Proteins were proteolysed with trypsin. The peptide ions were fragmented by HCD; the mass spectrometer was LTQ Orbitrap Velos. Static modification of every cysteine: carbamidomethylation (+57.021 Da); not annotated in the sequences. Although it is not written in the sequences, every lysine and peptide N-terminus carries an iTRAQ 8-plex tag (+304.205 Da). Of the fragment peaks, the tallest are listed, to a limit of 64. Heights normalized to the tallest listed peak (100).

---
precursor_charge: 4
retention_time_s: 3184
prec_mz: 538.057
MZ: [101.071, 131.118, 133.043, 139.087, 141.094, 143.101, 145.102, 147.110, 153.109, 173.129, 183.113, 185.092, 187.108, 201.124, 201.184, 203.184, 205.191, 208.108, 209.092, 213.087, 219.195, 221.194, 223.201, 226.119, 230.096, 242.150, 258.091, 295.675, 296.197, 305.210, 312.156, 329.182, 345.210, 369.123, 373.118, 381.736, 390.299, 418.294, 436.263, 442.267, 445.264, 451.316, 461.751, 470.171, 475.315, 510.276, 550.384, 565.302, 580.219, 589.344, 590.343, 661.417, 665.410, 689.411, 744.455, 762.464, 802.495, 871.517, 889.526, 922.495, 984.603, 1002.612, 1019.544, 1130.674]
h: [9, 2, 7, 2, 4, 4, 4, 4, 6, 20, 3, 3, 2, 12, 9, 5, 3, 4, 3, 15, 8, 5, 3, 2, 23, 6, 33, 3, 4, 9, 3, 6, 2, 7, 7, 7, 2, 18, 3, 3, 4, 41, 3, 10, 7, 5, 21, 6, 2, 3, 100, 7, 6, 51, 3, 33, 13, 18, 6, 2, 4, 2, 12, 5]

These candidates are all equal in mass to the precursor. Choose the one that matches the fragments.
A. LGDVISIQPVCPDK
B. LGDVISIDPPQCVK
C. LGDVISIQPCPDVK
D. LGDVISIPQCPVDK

Answer: C
Count the b and y ions that match: 13 for A, 9 for B, 17 for C and 13 for D.

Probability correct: 0.99
Annotated peaks:
590.343  b3
689.411  b4
451.316  y1
762.464  y4
258.091  internal PC
230.096  internal PC-CO
550.384  y2
173.129  internal IS-CO
871.517  b6-H2O
418.294  b1
213.087  internal PD
802.495  b5
201.124  internal IS
1019.544  y6
470.171  internal PCPD
101.071  imm(Q)
305.210  whole tag
381.736  y4++
133.043  imm(C(cam))
475.315  b2
373.118  internal CPD
661.417  a4
565.302  y7-H2O++
242.150  internal IQ
889.526  b6
665.410  y3
329.182  internal SIQ
1130.674  b8
510.276  y6++
984.603  b7-H2O
185.092  internal PD-CO
183.113  internal IS-H2O
744.455  y4-H2O
312.156  internal PDV
442.267  internal ISIQ
461.751  y5++
226.119  internal QP
390.299  a1
1002.612  b7
922.495  y5